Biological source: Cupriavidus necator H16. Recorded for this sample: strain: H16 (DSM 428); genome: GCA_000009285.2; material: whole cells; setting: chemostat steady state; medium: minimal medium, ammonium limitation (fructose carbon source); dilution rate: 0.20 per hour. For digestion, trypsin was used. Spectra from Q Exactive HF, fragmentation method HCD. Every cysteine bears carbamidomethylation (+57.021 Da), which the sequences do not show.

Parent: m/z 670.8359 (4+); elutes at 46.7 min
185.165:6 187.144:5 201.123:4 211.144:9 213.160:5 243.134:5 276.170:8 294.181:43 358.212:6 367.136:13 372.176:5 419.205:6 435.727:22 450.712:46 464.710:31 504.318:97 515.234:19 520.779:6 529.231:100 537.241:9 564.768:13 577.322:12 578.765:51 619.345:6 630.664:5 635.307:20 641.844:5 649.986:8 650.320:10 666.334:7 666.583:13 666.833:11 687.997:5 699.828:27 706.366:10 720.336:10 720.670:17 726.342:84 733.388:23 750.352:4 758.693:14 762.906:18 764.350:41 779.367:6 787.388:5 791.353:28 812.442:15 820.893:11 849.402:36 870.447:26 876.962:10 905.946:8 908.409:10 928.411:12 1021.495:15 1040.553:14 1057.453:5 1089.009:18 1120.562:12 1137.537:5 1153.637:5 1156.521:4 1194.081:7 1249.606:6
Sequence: LMRETCHEVLEELGLHNDPLFK, firm, 99%
PTMs: only the fixed ones; Error: -0.1 ppm; Share of listed intensity explained: 83%; Backbone bonds with an ion: 15 of 21; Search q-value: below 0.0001; Source protein: Citrate synthase (cisY, Q0K8G2); Position in protein: 322-343; Taxon: Cupriavidus necator
Ion assignments:
- internal VL-CO, 185.165
- internal PL, 211.144
- internal VL, 213.160
- internal LE, 243.134
- y2-H2O, 276.170
- y2, 294.181
- internal PLF, 358.212
- internal HND, 367.136
- internal LEE, 372.176
- y7++, 435.727
- b7++, 464.710
- y4, 504.318
- y9++, 520.779
- b8++, 529.231
- y10++, 577.322
- b9++, 578.765
- y5, 619.345
- y16+++, 630.664
- b10++, 635.307
- y11++, 641.844
- b16+++, 649.986
- b16+++ M+1, 650.320
- precursor-H2O++++, 666.334
- precursor-NH3++++, 666.583
- precursor-NH3++++ M+1, 666.833
- b17+++, 687.997
- b11++, 699.828
- y12++, 706.366
- b18+++, 726.342
- y6, 733.388
- b19+++, 758.693
- y13++, 762.906
- b12++, 764.350
- b6, 791.353
- y14++, 812.442
- b13++, 820.893
- b14++, 849.402
- y7, 870.447
- y15++, 876.962
- b15++, 905.946
- b7, 928.411
- y9, 1040.553
- b8, 1057.453
- b18++, 1089.009
- b19++, 1137.537
- y10, 1153.637
- b9, 1156.521
- b20++, 1194.081